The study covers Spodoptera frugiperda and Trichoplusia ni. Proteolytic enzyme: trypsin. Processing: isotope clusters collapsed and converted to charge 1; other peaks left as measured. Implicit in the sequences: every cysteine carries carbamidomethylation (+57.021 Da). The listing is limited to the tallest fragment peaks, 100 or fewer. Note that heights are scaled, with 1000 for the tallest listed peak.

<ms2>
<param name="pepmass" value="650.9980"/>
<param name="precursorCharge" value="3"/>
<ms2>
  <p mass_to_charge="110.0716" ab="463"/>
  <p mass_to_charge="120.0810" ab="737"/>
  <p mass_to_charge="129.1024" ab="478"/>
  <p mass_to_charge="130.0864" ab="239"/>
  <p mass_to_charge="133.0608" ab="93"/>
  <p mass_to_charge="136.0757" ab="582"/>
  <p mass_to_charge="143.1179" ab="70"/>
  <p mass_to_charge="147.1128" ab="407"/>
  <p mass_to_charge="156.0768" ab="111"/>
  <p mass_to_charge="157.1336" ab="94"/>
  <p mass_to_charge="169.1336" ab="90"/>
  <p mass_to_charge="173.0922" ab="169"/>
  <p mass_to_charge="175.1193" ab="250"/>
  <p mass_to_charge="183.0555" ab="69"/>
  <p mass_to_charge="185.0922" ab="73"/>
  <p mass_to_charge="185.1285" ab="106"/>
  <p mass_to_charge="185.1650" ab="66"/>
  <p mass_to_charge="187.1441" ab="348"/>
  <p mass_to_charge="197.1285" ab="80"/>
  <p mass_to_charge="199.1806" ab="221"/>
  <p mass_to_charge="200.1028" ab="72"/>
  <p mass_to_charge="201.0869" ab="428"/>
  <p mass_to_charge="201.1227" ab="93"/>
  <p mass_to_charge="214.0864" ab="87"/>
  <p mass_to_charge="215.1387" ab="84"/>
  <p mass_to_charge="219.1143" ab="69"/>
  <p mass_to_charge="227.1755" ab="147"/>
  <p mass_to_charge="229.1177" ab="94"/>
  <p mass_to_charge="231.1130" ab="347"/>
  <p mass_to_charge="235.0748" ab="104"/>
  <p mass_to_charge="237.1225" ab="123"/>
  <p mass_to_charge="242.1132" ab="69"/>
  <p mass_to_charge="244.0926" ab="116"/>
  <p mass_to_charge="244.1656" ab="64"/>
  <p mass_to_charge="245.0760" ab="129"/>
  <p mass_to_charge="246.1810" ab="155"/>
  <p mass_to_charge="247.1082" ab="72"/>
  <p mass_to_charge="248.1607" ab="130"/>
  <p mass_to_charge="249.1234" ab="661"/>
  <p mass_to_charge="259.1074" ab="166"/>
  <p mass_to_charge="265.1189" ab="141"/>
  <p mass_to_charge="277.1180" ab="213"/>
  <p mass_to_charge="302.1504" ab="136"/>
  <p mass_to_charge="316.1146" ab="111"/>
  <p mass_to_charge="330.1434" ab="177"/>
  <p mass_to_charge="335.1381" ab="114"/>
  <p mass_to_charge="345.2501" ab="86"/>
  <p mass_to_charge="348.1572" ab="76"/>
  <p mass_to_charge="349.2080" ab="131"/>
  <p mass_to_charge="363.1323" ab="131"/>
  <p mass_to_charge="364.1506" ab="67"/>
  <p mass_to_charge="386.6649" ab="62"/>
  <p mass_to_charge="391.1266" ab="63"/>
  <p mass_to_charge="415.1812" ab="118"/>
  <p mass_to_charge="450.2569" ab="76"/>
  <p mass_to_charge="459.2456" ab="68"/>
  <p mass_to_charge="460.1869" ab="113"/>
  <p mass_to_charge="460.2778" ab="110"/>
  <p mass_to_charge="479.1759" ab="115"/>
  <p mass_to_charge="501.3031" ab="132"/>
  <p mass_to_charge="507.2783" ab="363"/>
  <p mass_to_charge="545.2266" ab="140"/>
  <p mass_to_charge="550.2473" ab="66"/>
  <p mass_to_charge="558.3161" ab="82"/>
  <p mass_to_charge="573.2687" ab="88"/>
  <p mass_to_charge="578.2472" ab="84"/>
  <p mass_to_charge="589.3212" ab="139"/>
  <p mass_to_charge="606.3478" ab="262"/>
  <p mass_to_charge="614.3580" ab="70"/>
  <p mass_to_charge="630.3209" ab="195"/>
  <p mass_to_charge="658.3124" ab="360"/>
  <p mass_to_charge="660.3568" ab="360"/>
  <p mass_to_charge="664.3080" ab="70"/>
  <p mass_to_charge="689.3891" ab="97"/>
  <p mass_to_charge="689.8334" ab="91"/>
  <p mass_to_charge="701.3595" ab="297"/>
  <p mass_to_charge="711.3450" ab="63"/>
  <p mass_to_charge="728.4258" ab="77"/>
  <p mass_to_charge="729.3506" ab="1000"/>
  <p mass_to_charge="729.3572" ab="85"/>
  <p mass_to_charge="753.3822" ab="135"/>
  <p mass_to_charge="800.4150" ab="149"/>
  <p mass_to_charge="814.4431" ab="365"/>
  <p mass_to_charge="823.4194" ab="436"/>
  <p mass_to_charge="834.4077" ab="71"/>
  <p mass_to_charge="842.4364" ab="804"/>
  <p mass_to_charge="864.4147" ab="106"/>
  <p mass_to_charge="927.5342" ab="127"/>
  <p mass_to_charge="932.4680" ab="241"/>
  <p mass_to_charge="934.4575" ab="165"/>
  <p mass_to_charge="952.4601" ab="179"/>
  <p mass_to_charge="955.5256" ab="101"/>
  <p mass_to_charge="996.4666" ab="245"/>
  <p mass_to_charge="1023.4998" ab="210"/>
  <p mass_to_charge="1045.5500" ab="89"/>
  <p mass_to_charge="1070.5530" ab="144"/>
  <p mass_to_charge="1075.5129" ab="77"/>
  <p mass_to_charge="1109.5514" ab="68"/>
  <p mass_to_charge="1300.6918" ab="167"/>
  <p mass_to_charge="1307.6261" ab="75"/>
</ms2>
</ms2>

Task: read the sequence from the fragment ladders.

A neutral mass of 1949.972 Da follows from the precursor at m/z 650.9980 with charge 3+.

Starting from water plus a proton (19.018), the y series reads from the C-terminus:
y1 147.1128: +128.0950 = K
y2 248.1607: +101.0479 = T
y3 349.2080: +101.0473 = T
y4 450.2569: +101.0489 = T
y5 507.2783: +57.0214 = G
y6 606.3478: +99.0695 = V
y7 753.3822: +147.0344 = M(+15.99)
y9 996.4666: +243.0844 = possibly D + Q, or E + N, or G + W
y10 1109.5514: +113.0848 = L/I
Last y ion to MH+: 841.43 = a stretch that the mass alone does not identify

From the N-terminus, the b series, with one proton (1.007) as its origin:
b 545.2266: +544.2193 = a stretch that the mass alone does not identify
b 658.3124: +113.0858 = L/I
b 729.3506: +71.0382 = A
b 842.4364: +113.0858 = L/I
b 955.5256: +113.0892 = L/I
b 1070.5530: +115.0274 = D

b 1070.5530 plus y 753.3822 differs from the neutral mass plus two protons by 128.05 = Q

That gives <gap 544.2193>LALLDQM(ox)VGTTTK; these steps do not settle the rest. Any L could be I.

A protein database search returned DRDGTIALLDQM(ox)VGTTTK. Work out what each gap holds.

544.2193 = DRDGT (calculated 544.224)
Total: 1949.973 Da calculated, 1949.972 Da from the precursor.

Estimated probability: 0.99
Labelled peaks: 129.1024 = y1-H2O+, 130.0864 = y1-NH3+, 147.1128 = y1+, 248.1607 = y2+, 349.2080 = y3+, 391.1266 = internal DQM(ox), 450.2569 = y4+, 507.2783 = y5+, 545.2266 = b5+, 589.3212 = y6-NH3+, 606.3478 = y6+, 630.3209 = a6+, 658.3124 = b6+, 701.3595 = a7+, 711.3450 = b7-H2O+, 729.3506 = b7+, 753.3822 = y7+, 814.4431 = a8+, 842.4364 = b8+, 864.4147 = y8-NH3+, 932.4680 = y9-CH4SO+, 955.5256 = b9+, 996.4666 = y9+, 1045.5500 = y10-CH4SO+, 1070.5530 = b10+, 1109.5514 = y10+